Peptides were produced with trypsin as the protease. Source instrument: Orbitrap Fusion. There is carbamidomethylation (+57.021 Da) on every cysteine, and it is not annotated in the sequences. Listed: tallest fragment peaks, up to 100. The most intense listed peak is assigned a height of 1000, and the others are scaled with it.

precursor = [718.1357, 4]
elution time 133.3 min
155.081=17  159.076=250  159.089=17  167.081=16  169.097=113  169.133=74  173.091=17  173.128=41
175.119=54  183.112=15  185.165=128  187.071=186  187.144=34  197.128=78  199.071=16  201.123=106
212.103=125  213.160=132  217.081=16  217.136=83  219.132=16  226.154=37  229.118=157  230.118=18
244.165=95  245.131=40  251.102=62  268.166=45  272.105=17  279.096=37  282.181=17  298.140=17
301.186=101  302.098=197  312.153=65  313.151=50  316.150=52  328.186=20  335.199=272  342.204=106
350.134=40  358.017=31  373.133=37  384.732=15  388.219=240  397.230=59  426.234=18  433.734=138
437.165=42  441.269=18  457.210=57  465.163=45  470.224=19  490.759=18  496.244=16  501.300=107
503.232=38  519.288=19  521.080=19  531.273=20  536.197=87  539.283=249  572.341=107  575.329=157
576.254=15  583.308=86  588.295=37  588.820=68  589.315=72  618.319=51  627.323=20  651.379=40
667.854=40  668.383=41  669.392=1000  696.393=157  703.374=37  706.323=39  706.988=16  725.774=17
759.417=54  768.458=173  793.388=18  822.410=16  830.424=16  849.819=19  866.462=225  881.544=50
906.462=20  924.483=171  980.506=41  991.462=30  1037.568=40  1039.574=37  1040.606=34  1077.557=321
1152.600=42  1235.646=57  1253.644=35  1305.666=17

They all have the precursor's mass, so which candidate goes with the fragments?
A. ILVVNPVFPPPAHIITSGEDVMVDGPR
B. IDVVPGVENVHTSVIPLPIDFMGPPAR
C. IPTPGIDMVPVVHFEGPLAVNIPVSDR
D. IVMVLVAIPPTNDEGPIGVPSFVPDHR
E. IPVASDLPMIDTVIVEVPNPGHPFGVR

Candidate E: IPVASDLPMIDTVIVEVPNPGHPFGVR.

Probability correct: 98%
Ion assignments:
- 175.119: y1
- 575.329: y5
- 866.462: y8
- 433.734: y8^2
- 980.506: y9
- 490.759: y9^2
- 1077.557: y10
- 539.283: y10^2
- 588.820: y11^2
- 1305.666: y12
- 759.417: y14^2
- 583.308: b6
- 696.393: b7
- 924.483: b9
- 1037.568: b10
- 1152.600: b11
- 1253.644: b12
- 268.166: int PVA
- 298.140: int SDL-H2O
- 316.150: int SDL
- 328.186: int VEV
- 342.204: int IVE
- 441.269: int VIVE
- 457.210: int DLPM
- 470.224: int PVASD
- 503.232: int PNPGH